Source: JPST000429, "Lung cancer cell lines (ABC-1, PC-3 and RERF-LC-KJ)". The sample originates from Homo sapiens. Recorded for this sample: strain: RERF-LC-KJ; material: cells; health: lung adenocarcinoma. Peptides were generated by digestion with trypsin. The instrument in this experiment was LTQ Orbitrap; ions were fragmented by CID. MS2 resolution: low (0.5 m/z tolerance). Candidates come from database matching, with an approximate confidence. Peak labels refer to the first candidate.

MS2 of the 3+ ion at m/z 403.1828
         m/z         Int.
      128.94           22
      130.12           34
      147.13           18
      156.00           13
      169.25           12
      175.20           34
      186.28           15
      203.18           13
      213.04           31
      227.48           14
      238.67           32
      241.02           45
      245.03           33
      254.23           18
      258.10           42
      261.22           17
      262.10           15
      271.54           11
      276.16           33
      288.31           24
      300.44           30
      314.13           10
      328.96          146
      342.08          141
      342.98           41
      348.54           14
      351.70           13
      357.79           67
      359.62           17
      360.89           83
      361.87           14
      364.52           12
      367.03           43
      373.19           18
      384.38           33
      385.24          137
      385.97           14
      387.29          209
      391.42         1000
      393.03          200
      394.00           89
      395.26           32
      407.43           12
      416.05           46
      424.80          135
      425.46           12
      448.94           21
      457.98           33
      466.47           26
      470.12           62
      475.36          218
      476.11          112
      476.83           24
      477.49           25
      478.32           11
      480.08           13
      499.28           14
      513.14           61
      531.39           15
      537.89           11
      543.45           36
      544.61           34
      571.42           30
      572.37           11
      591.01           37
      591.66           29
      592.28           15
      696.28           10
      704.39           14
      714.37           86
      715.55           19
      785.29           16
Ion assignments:
y_2 276.16
y_4 476.11
y_6++ 360.89
y_7++ 424.80
y_8++ 475.36
y_2-H2O 258.10
y_3-H2O 387.29
b_2-H2O 241.02
b_3-H2O 342.08
b_6-H2O 714.37
b_7-H2O++ 393.03
b_6-H2O 13C 715.55
Rank 1: EETKEDAEEK, good, 90%
Modified residues: none
Chemical formula: C48H78N12O24
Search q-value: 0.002
Residues whose order the peaks leave open: E5-D6, A7-E8, E9-K10